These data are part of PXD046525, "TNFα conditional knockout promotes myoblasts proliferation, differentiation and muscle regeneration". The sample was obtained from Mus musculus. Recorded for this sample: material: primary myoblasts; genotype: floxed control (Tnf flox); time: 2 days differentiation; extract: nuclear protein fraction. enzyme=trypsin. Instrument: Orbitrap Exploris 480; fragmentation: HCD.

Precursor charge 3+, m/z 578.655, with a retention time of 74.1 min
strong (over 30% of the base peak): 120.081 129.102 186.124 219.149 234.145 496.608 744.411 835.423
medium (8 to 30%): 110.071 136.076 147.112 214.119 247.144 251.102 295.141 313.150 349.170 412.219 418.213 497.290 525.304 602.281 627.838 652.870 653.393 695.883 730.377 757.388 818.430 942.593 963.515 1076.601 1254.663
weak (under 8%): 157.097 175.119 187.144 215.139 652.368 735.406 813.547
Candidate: VFPSQVLKPFLEN(deam)SK
Est. probability: 99%
Runners-up: none in contention
Modifications: deamidation on N13; Elemental formula: C82H128N18O23; Explained intensity: 74%; Order taken from the database: V1-F2, Q5-V6, P9-E12
Interpreted peaks: 120.08 = immonium F, 219.15 = a2, 744.41 = y13²⁺, 234.15 = y2, 835.42 = y7, 496.61 = y13³⁺, 129.10 = y1-H2O, 412.22 = int PSQV, 695.88 = y12²⁺, 247.14 = b2, 313.15 = int PSQ, 349.17 = y3, 147.11 = y1, 1076.60 = y9, 963.52 = y8, 525.30 = int PSQVL, 295.14 = int PSQ-H2O, 418.21 = y7²⁺, 652.87 = y11²⁺+i, 602.28 = int PFLEN(deam), 735.41 = y13-H2O²⁺, 652.37 = y11²⁺